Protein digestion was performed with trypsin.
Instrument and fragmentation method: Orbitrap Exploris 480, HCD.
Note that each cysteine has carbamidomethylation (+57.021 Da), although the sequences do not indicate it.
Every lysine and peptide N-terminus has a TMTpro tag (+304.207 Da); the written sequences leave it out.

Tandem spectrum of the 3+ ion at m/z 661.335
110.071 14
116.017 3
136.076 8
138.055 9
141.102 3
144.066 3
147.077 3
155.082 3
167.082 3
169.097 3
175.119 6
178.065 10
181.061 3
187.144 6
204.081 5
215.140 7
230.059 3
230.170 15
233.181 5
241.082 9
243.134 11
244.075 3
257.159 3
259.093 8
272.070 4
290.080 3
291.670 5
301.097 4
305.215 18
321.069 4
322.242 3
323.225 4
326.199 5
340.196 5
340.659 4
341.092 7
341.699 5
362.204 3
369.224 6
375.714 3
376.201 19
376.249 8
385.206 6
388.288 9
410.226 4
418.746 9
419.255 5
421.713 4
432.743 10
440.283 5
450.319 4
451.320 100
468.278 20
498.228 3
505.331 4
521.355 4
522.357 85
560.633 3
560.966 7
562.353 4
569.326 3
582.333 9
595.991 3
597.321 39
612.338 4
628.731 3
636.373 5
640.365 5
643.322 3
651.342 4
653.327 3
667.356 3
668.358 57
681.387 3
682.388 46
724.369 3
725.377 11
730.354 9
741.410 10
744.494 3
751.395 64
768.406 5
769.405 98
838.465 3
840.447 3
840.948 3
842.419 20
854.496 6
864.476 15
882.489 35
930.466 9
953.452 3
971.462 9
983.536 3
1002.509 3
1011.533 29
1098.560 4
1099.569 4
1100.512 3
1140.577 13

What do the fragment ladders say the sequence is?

The precursor is at m/z 661.335, its charge is 3+, and its neutral mass is 1980.983 Da.

The y ladder begins at 19.018 (water plus a proton) and is read from the C-terminus:
y1 451.320: +432.302 = K(+304.21)
y2 522.357: +71.037 = A
y3 682.388: +160.031 = C(+57.02)
y4 842.419: +160.031 = C(+57.02)
y5 971.462: +129.043 = E
y6 1100.512: +129.050 = E
Gap from the last y ion to MH+: 881.48 = unidentified residues

Stepping through the b ions from the N-terminus, beginning from a proton (1.007):
b1 468.278: +467.271 = Y with the terminal +304.21
b2 597.321: +129.043 = E
b3 668.358: +71.037 = A
b4 769.405: +101.047 = T
b5 882.489: +113.084 = L/I
b6 1011.533: +129.044 = E
b7 1140.577: +129.044 = E

The matched peptide reads YEATLEECCAK and has a calculated mass of 1980.978 Da. The steps do not tell L from I, so the letters chosen there are not shown by the ladders.

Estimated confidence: confident, 99%
Matched peaks: immonium Y at 136.076; int. TL-CO at 187.144; int. TL at 215.140; int. EE-H2O at 241.082; int. LE at 243.134; int. EE at 259.093; int. EC-H2O at 272.070; int. EC at 290.080; tag ion at 305.215; int. CC at 321.069; y3^2 at 341.699; y4^2 at 421.713; a1 at 440.283; y1 at 451.320; b1 at 468.278; y2-NH3 at 505.331; y2 at 522.357; a2 at 569.326; b2 at 597.321; a3 at 640.365; b3 at 668.358; y3 at 682.388; a4 at 741.410; b4-H2O at 751.395; b4 at 769.405; y4 at 842.419; a5 at 854.496; b5-H2O at 864.476; b5 at 882.489; y5-H2O at 953.452; y5 at 971.462; a6 at 983.536; b6 at 1011.533; y6 at 1100.512; b7 at 1140.577